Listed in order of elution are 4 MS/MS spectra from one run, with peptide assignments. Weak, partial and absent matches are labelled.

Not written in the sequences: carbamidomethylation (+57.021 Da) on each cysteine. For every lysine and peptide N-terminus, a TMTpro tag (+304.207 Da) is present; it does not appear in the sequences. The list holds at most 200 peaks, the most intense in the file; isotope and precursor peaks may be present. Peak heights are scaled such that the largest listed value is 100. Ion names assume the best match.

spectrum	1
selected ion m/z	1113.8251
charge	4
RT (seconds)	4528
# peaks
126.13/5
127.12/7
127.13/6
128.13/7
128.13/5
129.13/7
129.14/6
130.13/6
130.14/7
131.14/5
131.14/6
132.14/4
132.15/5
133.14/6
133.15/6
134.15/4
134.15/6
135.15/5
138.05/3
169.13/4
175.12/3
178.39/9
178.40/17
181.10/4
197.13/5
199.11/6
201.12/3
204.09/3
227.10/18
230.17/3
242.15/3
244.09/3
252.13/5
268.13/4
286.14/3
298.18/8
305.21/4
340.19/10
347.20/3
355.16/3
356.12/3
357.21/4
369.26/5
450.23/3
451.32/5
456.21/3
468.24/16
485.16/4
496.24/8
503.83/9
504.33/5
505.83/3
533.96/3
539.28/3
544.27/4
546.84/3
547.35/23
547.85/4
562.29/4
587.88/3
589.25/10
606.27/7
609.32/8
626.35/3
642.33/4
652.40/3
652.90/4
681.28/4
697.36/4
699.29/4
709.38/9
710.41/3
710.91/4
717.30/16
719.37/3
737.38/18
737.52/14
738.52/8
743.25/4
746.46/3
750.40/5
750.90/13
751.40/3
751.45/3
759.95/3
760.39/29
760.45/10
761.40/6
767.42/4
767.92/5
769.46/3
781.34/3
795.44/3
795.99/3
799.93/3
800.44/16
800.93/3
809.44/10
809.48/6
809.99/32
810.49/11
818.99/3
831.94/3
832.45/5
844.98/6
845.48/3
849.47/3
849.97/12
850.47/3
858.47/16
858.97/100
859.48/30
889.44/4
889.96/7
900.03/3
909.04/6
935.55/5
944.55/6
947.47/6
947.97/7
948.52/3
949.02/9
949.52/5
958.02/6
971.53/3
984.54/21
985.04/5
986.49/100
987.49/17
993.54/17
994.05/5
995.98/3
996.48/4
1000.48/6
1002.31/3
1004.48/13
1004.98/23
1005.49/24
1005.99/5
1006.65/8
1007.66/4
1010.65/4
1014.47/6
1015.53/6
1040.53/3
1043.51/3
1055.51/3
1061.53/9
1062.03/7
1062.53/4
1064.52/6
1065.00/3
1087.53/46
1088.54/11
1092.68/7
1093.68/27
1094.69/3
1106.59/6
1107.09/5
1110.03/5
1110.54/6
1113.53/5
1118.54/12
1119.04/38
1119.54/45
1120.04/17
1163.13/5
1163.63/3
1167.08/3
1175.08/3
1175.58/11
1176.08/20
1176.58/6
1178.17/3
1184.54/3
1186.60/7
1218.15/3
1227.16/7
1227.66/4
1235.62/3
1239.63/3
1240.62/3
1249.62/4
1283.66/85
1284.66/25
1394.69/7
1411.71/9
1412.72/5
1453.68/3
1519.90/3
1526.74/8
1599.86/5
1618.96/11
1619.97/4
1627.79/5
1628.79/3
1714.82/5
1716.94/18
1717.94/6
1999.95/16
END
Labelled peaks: y1 = 175.12, y3 = 347.20, y5 = 562.29, y7 = 760.39, y8 = 889.44, y9 = 986.49, y10 = 1087.53, y10 2+ = 544.27, y11 = 1186.60, y12 = 1283.66, y12 2+ = 642.33, y13 = 1411.71, y14 = 1526.74, y15 = 1627.79, y16 = 1714.82, y19 = 1999.95, y19 2+ = 1000.48, y20 2+ = 1064.52, b4 = 1010.65, b4 2+ = 505.83, b7 2+ = 709.38, b9 2+ = 809.44, b10 = 1716.94, b10 2+ = 858.97, b12 2+ = 958.02, b13 2+ = 993.54, b15 2+ = 1106.59, b16 2+ = 1163.13, b17 2+ = 1227.16, y13-NH3 = 1394.69, y13-H2O 2+ = 697.36, b5-H3PO4 = 1093.68, b5-H3PO4 2+ = 547.35, b8-H3PO4 2+ = 710.91, b8-H2O 2+ = 750.90, b9-H3PO4 = 1519.90, b9-H2O = 1599.86, b9-H3PO4 2+ = 760.45, b9-H2O 2+ = 800.44, b10-H3PO4 = 1618.96, b10-H3PO4 2+ = 809.99, b10-H2O 2+ = 849.97, b12-H3PO4 2+ = 909.04, b12-H2O 2+ = 949.02, b13-H3PO4 2+ = 944.55, b13-H2O 2+ = 984.54, b17-H3PO4 2+ = 1178.17, b17-H2O 2+ = 1218.15, internal VP-CO = 169.13, internal PT-H2O = 181.10, internal VP = 197.13, internal PT = 199.11, internal TV = 201.12, internal PE = 227.10, internal LQ = 242.15, internal DQ = 244.09, internal PST-H2O = 268.13, internal PST = 286.14, internal VPT = 298.18, internal PEL = 340.19, internal PELQ = 468.24, internal PTAPE = 496.24, internal PSTSTD = 589.25, internal PTAPEL = 609.32, intact tag = 305.21, reporter ion = 126.13, reporter ion = 127.12, reporter ion = 127.13, reporter ion = 128.13, reporter ion = 128.13, reporter ion = 129.13, reporter ion = 129.14, reporter ion = 130.13, reporter ion = 130.14, reporter ion = 131.14, reporter ion = 131.14, reporter ion = 132.14, reporter ion = 132.15, reporter ion = 133.14, reporter ion = 133.15, reporter ion = 134.15, reporter ion = 134.15, reporter ion = 135.15, b5-H3PO4 2+ iso1 = 547.85, b8-H2O 2+ iso1 = 751.40, y7 iso1 = 761.40, b9-H2O 2+ iso1 = 800.93, b10-H3PO4 2+ iso1 = 810.49, b10-H2O 2+ iso1 = 850.47, b10 2+ iso1 = 859.48, b12-H2O 2+ iso1 = 949.52, b13-H2O 2+ iso1 = 985.04, y9 iso1 = 987.49, b13 2+ iso1 = 994.05, y10 iso1 = 1088.54, b5-H3PO4 iso1 = 1094.69, b15 2+ iso1 = 1107.09, b16 2+ iso1 = 1163.63, b17 2+ iso1 = 1227.66, y12 iso1 = 1284.66, y13 iso1 = 1412.72, b10-H3PO4 iso1 = 1619.97, y15 iso1 = 1628.79, b10 iso1 = 1717.94
Candidate peptides:
* SSVKT[Phospho]PETVVPTAPELQPSTSTDQPVTPEPTSQATR (0.90)
Modifications: phosphorylation on T5 | Chemical formula: C176[13C]14H314N45[15N]4O70P | Mass error: +2.4 ppm | Bonds covered: 22 of 35 | Observed mass: 4451.271 Da | Order taken from the database: S1-K4, T5-E7, T8-V9, P11-T12, P14-E15, P18-T20, P30-T31, S32-Q33, A34-T35

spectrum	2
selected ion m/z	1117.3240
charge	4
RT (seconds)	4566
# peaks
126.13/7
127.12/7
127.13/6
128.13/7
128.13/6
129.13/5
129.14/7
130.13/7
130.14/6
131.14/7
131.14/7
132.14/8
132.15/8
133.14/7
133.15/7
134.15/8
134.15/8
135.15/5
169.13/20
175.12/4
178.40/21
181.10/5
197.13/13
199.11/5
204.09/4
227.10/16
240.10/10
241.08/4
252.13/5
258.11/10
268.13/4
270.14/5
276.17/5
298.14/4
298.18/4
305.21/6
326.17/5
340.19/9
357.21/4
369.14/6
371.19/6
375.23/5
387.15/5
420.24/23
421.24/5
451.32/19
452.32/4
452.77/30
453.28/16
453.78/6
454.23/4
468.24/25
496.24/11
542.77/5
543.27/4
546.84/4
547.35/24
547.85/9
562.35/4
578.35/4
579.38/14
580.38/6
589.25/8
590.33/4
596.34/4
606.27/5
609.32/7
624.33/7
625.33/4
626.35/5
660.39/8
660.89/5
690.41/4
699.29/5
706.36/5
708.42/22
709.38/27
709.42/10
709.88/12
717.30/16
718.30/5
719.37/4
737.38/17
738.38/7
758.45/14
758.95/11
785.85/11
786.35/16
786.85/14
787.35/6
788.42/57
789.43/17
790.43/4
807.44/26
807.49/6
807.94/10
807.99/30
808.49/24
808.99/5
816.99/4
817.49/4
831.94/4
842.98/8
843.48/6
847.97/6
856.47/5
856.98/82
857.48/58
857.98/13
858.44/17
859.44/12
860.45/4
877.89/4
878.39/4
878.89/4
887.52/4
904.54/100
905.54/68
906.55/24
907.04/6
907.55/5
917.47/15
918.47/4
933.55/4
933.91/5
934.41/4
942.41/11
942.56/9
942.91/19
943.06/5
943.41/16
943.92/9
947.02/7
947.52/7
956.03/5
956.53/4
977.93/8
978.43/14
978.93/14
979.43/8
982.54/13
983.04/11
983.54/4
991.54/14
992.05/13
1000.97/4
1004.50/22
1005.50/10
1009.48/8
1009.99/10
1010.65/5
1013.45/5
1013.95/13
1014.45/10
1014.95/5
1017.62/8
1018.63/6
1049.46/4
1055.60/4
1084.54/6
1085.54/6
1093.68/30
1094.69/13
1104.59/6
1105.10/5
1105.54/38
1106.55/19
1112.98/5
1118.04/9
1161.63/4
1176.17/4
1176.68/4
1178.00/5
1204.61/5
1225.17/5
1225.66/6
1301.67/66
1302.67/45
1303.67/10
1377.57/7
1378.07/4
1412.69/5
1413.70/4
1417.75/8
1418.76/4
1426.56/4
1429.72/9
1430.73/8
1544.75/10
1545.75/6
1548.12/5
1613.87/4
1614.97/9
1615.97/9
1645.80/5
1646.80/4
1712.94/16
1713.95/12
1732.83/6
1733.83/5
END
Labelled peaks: y1 = 175.12, y2 = 276.17, y3 = 375.23, y5 = 590.33, y7 = 788.42, y8 = 917.47, y9 = 1004.50, y10 = 1105.54, y11 = 1204.61, y12 = 1301.67, y13 = 1429.72, y14 = 1544.75, y15 = 1645.80, y16 = 1732.83, y19 2+ = 1009.48, b3 = 578.35, b4 = 1010.65, b5 2+ = 596.34, b7 = 1417.75, b7 2+ = 709.38, b9 = 1613.87, b9 2+ = 807.44, b10 = 1712.94, b10 2+ = 856.98, b12 2+ = 956.03, b13 2+ = 991.54, b15 2+ = 1104.59, b17 2+ = 1225.17, y13-NH3 = 1412.69, y13-H2O 2+ = 706.36, y19-NH3 2+ = 1000.97, b5-H3PO4 = 1093.68, b5-H3PO4 2+ = 547.35, b7-H3PO4 2+ = 660.39, b9-H3PO4 2+ = 758.45, b10-H3PO4 = 1614.97, b10-H3PO4 2+ = 807.99, b10-H2O 2+ = 847.97, b12-H2O 2+ = 947.02, b13-H3PO4 2+ = 942.56, b13-H2O 2+ = 982.54, b15-H3PO4 2+ = 1055.60, b17-H3PO4 2+ = 1176.17, internal PV-CO = 169.13, internal PT-H2O = 181.10, internal PV = 197.13, internal PT = 199.11, internal PE = 227.10, internal PTA-H2O = 252.13, internal PTA = 270.14, internal APE = 298.14, internal VPT = 298.18, internal EPV = 326.17, internal PEL = 340.19, internal ELQ = 371.19, internal PELQ = 468.24, internal PTAPE = 496.24, internal PSTSTD = 589.25, internal PTAPEL = 609.32, intact tag = 305.21, reporter ion = 126.13, reporter ion = 127.12, reporter ion = 127.13, reporter ion = 128.13, reporter ion = 128.13, reporter ion = 129.13, reporter ion = 129.14, reporter ion = 130.13, reporter ion = 130.14, reporter ion = 131.14, reporter ion = 131.14, reporter ion = 132.14, reporter ion = 132.15, reporter ion = 133.14, reporter ion = 133.15, reporter ion = 134.15, reporter ion = 134.15, reporter ion = 135.15, b5-H3PO4 2+ iso1 = 547.85, b7-H3PO4 2+ iso1 = 660.89, b7 2+ iso1 = 709.88, b9-H3PO4 2+ iso1 = 758.95, y7 iso1 = 789.43, y7 iso2 = 790.43, b9 2+ iso1 = 807.94, b10-H3PO4 2+ iso1 = 808.49, b10-H3PO4 2+ iso2 = 808.99, b10 2+ iso1 = 857.48, b10 2+ iso2 = 857.98, y8 iso1 = 918.47, b13-H3PO4 2+ iso1 = 943.06, b12-H2O 2+ iso1 = 947.52, b12 2+ iso1 = 956.53, b13-H2O 2+ iso1 = 983.04, b13-H2O 2+ iso2 = 983.54, b13 2+ iso1 = 992.05, y9 iso1 = 1005.50, y19 2+ iso1 = 1009.99, b5-H3PO4 iso1 = 1094.69, b15 2+ iso1 = 1105.10, y10 iso1 = 1106.55, b17-H3PO4 2+ iso1 = 1176.68, b17 2+ iso1 = 1225.66, y12 iso1 = 1302.67, y12 iso2 = 1303.67, y13-NH3 iso1 = 1413.70, b7 iso1 = 1418.76, y13 iso1 = 1430.73, y14 iso1 = 1545.75, b10-H3PO4 iso1 = 1615.97, y15 iso1 = 1646.80, b10 iso1 = 1713.95, y16 iso1 = 1733.83
Candidate peptides:
* SSVKT[Phospho]PEPVVPTAPELQPSTSTDQPVTSEPTSQVTR (0.98)
Modifications: phosphorylation on T5 | Chemical formula: C177[13C]14H316N45[15N]4O70P | Mass error: -2.1 ppm | Bonds covered: 24 of 35 | Observed mass: 4465.267 Da | Order taken from the database: S1-V3, P6-E7, P8-V9, P11-T12, P14-E15, L16-Q17, P18-T20, P30-T31, S32-Q33

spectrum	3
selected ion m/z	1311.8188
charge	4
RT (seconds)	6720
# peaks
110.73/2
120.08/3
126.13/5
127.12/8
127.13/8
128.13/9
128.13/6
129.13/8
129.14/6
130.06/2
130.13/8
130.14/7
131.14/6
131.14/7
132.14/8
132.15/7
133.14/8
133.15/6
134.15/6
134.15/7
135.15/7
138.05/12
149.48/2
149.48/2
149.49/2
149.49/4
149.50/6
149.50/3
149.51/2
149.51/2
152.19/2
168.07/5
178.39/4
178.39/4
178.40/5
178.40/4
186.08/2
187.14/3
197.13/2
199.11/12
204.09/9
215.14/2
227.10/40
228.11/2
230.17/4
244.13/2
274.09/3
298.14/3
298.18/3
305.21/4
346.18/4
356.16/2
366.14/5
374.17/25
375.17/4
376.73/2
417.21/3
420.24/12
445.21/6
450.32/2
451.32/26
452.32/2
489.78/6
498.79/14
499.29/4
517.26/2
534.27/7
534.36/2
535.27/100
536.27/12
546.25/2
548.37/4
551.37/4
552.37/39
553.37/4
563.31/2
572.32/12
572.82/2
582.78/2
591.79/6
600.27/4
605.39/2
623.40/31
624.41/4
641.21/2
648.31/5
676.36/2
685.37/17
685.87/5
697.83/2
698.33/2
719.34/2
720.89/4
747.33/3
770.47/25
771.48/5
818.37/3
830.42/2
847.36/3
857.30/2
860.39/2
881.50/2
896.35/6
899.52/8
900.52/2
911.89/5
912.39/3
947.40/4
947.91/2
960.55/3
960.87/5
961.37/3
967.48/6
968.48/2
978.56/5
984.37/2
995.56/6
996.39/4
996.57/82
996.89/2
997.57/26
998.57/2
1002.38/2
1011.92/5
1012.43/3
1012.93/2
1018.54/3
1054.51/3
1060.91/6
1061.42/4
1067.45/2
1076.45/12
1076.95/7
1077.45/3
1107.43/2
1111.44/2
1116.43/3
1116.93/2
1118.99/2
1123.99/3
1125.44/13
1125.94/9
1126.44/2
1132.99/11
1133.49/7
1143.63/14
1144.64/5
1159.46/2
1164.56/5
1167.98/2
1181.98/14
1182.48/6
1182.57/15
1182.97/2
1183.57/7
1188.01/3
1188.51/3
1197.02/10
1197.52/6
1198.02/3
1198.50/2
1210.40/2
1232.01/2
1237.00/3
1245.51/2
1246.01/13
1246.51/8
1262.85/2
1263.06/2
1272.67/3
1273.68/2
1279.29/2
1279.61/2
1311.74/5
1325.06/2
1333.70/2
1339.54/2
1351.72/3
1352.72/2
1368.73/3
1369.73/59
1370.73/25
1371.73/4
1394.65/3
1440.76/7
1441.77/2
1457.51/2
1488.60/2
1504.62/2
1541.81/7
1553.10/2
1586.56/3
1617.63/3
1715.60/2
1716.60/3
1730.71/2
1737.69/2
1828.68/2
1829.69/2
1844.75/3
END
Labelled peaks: y1 = 451.32, y2 = 552.37, y3 = 623.40, y4 = 770.47, y5 = 899.52, y6 = 996.57, y6 2+ = 498.79, y7 = 1143.63, y7 2+ = 572.32, y8 = 1272.67, y9 = 1369.73, y9 2+ = 685.37, y10 = 1440.76, y10 2+ = 720.89, y11 = 1541.81, b1 = 420.24, b2 = 535.27, b5 = 830.42, b6 = 967.48, b7 = 1054.51, b8 = 1182.57, b8 2+ = 591.79, b9 = 1279.61, b10 = 1394.65, b10 2+ = 697.83, b13 2+ = 896.35, b15 2+ = 996.39, b16 2+ = 1060.91, b17 2+ = 1125.44, b18 2+ = 1181.98, b19 2+ = 1246.01, y2-H2O = 534.36, y3-H2O = 605.39, y4-H2O 2+ = 376.73, y5-H2O = 881.50, y6-H2O = 978.56, y6-H2O 2+ = 489.78, y7-H2O 2+ = 563.31, y9-H2O = 1351.72, y9-H2O 2+ = 676.36, b2-H2O = 517.26, b8-H2O = 1164.56, b8-H2O 2+ = 582.78, b13-H3PO4 2+ = 847.36, b14-H3PO4 2+ = 911.89, b15-H3PO4 2+ = 947.40, b16-H3PO4 2+ = 1011.92, b17-H3PO4 2+ = 1076.45, b17-H2O 2+ = 1116.43, b18-H3PO4 2+ = 1132.99, b19-H3PO4 2+ = 1197.02, b19-H2O 2+ = 1237.00, b23-H3PO4 2+ = 1488.60, b24-H3PO4 2+ = 1553.10, internal TL-CO = 187.14, internal TL-H2O = 197.13, internal PT = 199.11, internal TL = 215.14, internal PE = 227.10, internal APE = 298.14, internal PEF-H2O = 356.16, internal PEF = 374.17, internal APEF = 445.21, internal PEFAT = 546.25, internal PEFPE = 600.27, internal PPTHSQ = 648.31, internal PEFPEF = 747.33, imm. F = 120.08, intact tag = 305.21, reporter ion = 126.13, reporter ion = 127.12, reporter ion = 127.13, reporter ion = 128.13, reporter ion = 128.13, reporter ion = 129.13, reporter ion = 129.14, reporter ion = 130.13, reporter ion = 130.14, reporter ion = 131.14, reporter ion = 131.14, reporter ion = 132.14, reporter ion = 132.15, reporter ion = 133.14, reporter ion = 133.15, reporter ion = 134.15, reporter ion = 134.15, reporter ion = 135.15, internal PE iso1 = 228.11, internal PEF iso1 = 375.17, y1 iso1 = 452.32, y6 2+ iso1 = 499.29, b2 iso1 = 536.27, y2 iso1 = 553.37, y7 2+ iso1 = 572.82, y3 iso1 = 624.41, y9 2+ iso1 = 685.87, b10 2+ iso1 = 698.33, y4 iso1 = 771.48, y5 iso1 = 900.52, b14-H3PO4 2+ iso1 = 912.39, b15-H3PO4 2+ iso1 = 947.91, b6 iso1 = 968.48, b15 2+ iso1 = 996.89, y6 iso1 = 997.57, y6 iso2 = 998.57, b16-H3PO4 2+ iso1 = 1012.43, b16-H3PO4 2+ iso2 = 1012.93, b16 2+ iso1 = 1061.42, b17-H3PO4 2+ iso1 = 1076.95, b17-H3PO4 2+ iso2 = 1077.45, b17-H2O 2+ iso1 = 1116.93, b17 2+ iso1 = 1125.94, b17 2+ iso2 = 1126.44, b18-H3PO4 2+ iso1 = 1133.49, y7 iso1 = 1144.64, b18 2+ iso1 = 1182.48, b18 2+ iso2 = 1182.97, b8 iso1 = 1183.57, b19-H3PO4 2+ iso1 = 1197.52, b19-H3PO4 2+ iso2 = 1198.02, b19 2+ iso1 = 1246.51, y8 iso1 = 1273.68, y9-H2O iso1 = 1352.72, y9 iso1 = 1370.73, y9 iso2 = 1371.73, y10 iso1 = 1441.77
Candidate peptides:
* DDPPTHSQPDS[Phospho]DDEAEEIQWS[Phospho]DDENTATLTAPEFPEFATK (0.55)
* DDPPTHSQPDS[Phospho]DDEAEEIQWSDDENT[Phospho]ATLTAPEFPEFATK (0.25)
* DDPPTHSQPDS[Phospho]DDEAEEIQWSDDENTAT[Phospho]LTAPEFPEFATK (0.15)
Observed mass: 5243.246 Da

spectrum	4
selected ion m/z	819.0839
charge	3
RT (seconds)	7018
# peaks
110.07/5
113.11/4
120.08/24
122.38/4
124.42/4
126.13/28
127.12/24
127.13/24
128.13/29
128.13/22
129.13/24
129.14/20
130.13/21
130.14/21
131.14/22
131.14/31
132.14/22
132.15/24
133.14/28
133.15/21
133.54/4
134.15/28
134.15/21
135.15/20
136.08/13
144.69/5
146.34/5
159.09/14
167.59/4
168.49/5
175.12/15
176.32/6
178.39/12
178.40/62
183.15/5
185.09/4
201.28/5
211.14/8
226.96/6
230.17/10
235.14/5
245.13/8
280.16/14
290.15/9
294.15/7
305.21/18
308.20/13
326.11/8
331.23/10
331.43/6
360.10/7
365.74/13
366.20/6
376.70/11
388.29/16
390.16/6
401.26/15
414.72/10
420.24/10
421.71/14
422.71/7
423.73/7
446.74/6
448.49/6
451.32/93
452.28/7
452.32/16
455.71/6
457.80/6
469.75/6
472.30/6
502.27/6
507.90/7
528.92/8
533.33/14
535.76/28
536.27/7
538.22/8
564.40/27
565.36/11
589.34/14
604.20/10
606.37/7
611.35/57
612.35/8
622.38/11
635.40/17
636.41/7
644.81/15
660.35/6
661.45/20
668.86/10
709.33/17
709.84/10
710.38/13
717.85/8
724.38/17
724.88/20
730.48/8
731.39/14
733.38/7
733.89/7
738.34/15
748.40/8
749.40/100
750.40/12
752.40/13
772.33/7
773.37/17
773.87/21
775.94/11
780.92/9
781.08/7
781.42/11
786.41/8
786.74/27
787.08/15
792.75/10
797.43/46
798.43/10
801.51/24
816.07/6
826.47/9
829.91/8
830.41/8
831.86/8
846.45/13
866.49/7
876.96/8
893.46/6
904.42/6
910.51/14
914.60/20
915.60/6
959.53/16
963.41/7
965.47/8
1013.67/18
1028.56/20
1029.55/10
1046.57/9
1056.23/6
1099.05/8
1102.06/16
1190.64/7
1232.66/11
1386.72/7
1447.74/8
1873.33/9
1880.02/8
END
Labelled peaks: y1 = 451.32, y2 = 611.35, y3 = 797.43, y4 = 910.51, b4 2+ = 421.71, b6 2+ = 535.76, b8 2+ = 644.81, b9 2+ = 709.33, b10 2+ = 773.37, b11 2+ = 829.91, b8-H3PO4 = 1190.64, b9-H3PO4 2+ = 660.35, b10-H3PO4 = 1447.74, b10-H3PO4 2+ = 724.38, b11-H3PO4 2+ = 780.92, imm. F = 120.08, imm. W = 159.09, intact tag = 305.21, reporter ion = 126.13, reporter ion = 127.12, reporter ion = 127.13, reporter ion = 128.13, reporter ion = 128.13, reporter ion = 129.13, reporter ion = 129.14, reporter ion = 130.13, reporter ion = 130.14, reporter ion = 131.14, reporter ion = 131.14, reporter ion = 132.14, reporter ion = 132.15, reporter ion = 133.14, reporter ion = 133.15, reporter ion = 134.15, reporter ion = 134.15, reporter ion = 135.15, y1 iso1 = 452.32, b6 2+ iso1 = 536.27, y2 iso1 = 612.35, b9 2+ iso1 = 709.84, b10-H3PO4 2+ iso1 = 724.88, b10 2+ iso1 = 773.87, b11-H3PO4 2+ iso1 = 781.42, y3 iso1 = 798.43
Candidate peptides:
* VRS[Phospho]DLDFAEQLWCK (0.99)
Modifications: phosphorylation on S3 | Chemical formula: C94[13C]14H170N23[15N]4O33PS | Mass error: +1.4 ppm | Bonds covered: 8 of 13 | Observed mass: 2454.230 Da | Order taken from the database: V1-D4, L5-D6, F7-A8

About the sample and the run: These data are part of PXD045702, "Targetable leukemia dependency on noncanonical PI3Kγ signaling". Species sampled: Homo sapiens. Conditions of this sample: extract: phosphopeptide enrichment (Fe-NTA). Protease: trypsin. Instrument: Orbitrap Fusion Lumos; fragmentation: HCD.